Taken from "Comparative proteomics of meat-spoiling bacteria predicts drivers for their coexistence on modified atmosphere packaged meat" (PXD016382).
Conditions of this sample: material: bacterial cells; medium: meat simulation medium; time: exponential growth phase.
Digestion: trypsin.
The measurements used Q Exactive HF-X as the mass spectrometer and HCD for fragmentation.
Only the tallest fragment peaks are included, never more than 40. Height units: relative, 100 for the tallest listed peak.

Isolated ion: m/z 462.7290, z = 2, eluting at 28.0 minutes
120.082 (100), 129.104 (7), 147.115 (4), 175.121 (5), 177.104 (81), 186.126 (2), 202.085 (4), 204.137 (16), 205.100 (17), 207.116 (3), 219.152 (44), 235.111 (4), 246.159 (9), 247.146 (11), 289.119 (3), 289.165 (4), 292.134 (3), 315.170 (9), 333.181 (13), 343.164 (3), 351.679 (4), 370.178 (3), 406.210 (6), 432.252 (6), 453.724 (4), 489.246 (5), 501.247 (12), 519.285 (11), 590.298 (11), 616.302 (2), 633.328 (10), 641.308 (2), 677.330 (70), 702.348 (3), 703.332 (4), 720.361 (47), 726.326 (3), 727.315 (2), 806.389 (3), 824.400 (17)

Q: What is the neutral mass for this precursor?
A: Result 923.443 Da; calc: (m/z − 1.00728) × 2.

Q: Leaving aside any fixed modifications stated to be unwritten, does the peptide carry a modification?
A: No reportable modification.

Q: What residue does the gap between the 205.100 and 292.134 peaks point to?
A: The spacing comes out at 87.034. That corresponds to serine (S), residue mass 87.032.

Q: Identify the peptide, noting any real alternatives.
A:
1) GFSNSVEGK	0.99

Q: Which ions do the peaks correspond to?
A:
y1+: 147.115
y2+: 204.137
y3+: 333.181
y4+: 432.252
y5+: 519.285
y6+: 633.328
y7+: 720.361
b2+: 205.100
b3+: 292.134
y1-H2O+: 129.104
y2-H2O+: 186.126
y3-H2O+: 315.170
y6-NH3+: 616.302
y7-H2O+: 702.348
y7-NH3+: 703.332
y7-H2O++: 351.679
a2+: 177.104
prec-H2O++: 453.724
internal SN: 202.085
internal FS-CO: 207.116
internal FS: 235.111
internal SNS: 289.119
imm(F): 120.082

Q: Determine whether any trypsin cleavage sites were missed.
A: No missed sites.